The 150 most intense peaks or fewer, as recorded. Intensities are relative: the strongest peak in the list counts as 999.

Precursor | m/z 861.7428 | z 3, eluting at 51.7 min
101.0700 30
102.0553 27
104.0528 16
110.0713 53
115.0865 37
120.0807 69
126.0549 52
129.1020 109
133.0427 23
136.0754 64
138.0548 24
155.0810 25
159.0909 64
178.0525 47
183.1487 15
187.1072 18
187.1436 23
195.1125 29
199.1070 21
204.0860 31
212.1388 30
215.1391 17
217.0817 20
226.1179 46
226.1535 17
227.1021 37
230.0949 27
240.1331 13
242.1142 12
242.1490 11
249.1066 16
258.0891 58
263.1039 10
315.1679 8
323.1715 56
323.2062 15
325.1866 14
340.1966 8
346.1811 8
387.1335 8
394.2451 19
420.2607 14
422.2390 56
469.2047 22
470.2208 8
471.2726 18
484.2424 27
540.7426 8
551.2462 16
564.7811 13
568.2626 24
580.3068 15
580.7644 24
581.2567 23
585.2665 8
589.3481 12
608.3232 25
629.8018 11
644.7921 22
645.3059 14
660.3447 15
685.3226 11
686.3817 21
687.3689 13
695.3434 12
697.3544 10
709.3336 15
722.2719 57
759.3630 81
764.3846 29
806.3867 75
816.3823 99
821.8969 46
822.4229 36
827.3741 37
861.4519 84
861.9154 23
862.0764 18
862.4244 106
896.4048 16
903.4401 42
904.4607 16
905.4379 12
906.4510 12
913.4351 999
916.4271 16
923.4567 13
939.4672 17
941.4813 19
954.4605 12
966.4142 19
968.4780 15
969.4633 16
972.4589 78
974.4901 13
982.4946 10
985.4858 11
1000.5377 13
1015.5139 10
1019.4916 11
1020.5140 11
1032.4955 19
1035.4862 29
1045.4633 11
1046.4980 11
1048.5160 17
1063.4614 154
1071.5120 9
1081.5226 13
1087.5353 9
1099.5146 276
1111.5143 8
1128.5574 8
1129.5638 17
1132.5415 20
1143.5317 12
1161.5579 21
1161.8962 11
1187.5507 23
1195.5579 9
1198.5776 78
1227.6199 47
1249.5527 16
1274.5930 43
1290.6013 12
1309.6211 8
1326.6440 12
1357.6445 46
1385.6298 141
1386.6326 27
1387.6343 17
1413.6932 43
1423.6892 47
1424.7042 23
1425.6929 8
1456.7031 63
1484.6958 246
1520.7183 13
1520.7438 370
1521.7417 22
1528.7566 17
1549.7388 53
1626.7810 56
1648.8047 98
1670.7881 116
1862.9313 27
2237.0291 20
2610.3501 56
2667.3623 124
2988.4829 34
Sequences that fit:
  PPPKC[Carbamidomethyl]PEPC[Carbamidomethyl]PPQVWPGPC[Carbamidomethyl]RPVM (prob. 0.98)
Modified residues: carbamidomethylation on C5, carbamidomethylation on C9 and carbamidomethylation on C18 | Formula: C115H175N31O29S4 | Calculated mass: 2582.2055 Da | Error: +0.4 ppm | Share of listed intensity explained: 57% | Bond coverage: 13 of 21 | Species: Mus musculus | Stretches of unproven order: P3-K4, C5-E7, P17-R19, P20-M22
Labelled peaks: 101.0700 = immonium Q, 102.0553 = immonium E, 104.0528 = immonium M, 133.0427 = immonium C(cam), 155.0810 = PG internal, 159.0909 = immonium W, 195.1125 = b(2), 199.1070 = PE-CO internal, 226.1179 = PQ internal, 226.1535 = PK internal, 227.1021 = PE internal, 230.0949 = C[Carbamidomethyl]P-CO internal, 258.0891 = C[Carbamidomethyl]P internal, 323.1715 = PPQ internal, 323.2062 = PPK internal, 325.1866 = PQV internal, 346.1811 = y(3), 387.1335 = C[Carbamidomethyl]PE internal, 420.2607 = b(4), 422.2390 = PPQV internal, 568.2626 = PGPC[Carbamidomethyl]R internal, 580.7644 = b(10)++, 709.3336 = PPKC[Carbamidomethyl]PE internal, 759.3630 = y(6), 806.3867 = b(7), 816.3823 = y(7), 827.3741 = b(14)-NH3++, 896.4048 = y(8)-NH3, 903.4401 = b(8), 913.4351 = y(8), 1045.4633 = b(9)-H2O, 1063.4614 = b(9), 1099.5146 = y(9), 1198.5776 = y(10), 1309.6211 = y(11)-NH3, 1326.6440 = y(11), 1385.6298 = b(12), 1386.6326 = b(12) M+1, 1387.6343 = b(12) M+2, 1423.6892 = y(12), 1424.7042 = y(12) M+1, 1456.7031 = a(13), 1484.6958 = b(13), 1520.7438 = y(13), 1521.7417 = y(13) M+1, 1670.7881 = b(14)

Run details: Organism of origin: Mus musculus. No enzymatic digestion preceded the measurement of these peptides. Spectrometer: Q Exactive.